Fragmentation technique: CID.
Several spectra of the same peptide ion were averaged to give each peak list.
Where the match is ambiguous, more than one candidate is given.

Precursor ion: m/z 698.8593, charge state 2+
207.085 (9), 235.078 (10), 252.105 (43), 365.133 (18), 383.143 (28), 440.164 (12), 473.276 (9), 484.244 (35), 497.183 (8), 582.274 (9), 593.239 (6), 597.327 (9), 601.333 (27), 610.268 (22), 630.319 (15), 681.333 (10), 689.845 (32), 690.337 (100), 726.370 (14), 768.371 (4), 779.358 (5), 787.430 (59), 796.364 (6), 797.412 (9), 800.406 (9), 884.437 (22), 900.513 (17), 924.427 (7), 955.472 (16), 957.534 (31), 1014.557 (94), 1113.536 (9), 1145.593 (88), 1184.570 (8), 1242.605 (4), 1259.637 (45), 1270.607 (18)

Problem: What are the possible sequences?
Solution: HNMGGLSVQNALR (0.99)

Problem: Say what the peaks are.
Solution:
473.276  y4
601.333  y5 +Q
787.430  y7 +SV
900.513  y8 +L
957.534  y9 +G
1014.557  y10 +G
1145.593  y11 +M
1259.637  y12 +N
630.319  y12^2+
252.105  b2 +HN
383.143  b3 +M
440.164  b4 +G
497.183  b5 +G
610.268  b6 +L
796.364  b8 +SV
924.427  b9 +Q
1242.605  y12-NH3
235.078  b2-NH3
365.133  b3-H2O
593.239  b6-NH3
582.274  a6
768.371  a8
689.845  prec-H2O^2+
690.337  prec-NH3^2+

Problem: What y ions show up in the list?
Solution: y4, y5, y7, y8, y9, y10, y11 and y12.

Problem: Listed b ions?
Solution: b2, b3, b4, b5, b6, b8 and b9.

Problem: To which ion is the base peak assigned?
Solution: Peak at m/z 690.337, assigned prec-NH3^2+: the whole peptide after loss of ammonia.